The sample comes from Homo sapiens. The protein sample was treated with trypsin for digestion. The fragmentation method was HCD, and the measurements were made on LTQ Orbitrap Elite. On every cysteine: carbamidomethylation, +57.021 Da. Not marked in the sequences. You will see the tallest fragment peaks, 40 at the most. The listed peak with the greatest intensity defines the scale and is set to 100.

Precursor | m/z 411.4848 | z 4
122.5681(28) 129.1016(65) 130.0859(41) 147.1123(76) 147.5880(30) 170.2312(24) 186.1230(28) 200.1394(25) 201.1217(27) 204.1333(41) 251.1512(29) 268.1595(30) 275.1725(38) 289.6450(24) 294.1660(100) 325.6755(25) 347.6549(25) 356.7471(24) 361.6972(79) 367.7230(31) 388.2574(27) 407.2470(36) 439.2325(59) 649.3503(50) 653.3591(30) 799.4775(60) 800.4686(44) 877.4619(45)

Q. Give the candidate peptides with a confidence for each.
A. RHIQNIDIQHLAGK
Chance of being right: 99%

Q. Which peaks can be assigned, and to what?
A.
y1-H2O+ 129.1016
y1-NH3+ 130.0859
y1+ 147.1123
b2++ 147.5880
y2-H2O+ 186.1230
y2+ 204.1333
internal HI 251.1512
b4++ 268.1595
y3+ 275.1725
b2+ 294.1660
y4+ 388.2574
b3+ 407.2470
b7++ 439.2325
b5+ 649.3503
b7+ 877.4619

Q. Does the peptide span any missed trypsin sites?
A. 1 skipped, after R1.

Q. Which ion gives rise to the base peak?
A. Ion b2+ is the peak at m/z 294.1660: the first 2 residues (RH), charge 1+.

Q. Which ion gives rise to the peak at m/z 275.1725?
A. m/z 275.1725 is y3+: the last 3 residues (AGK), charge 1+.

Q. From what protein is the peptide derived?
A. Apolipoprotein B-100 (APOB, P04114), residues 2271 to 2284.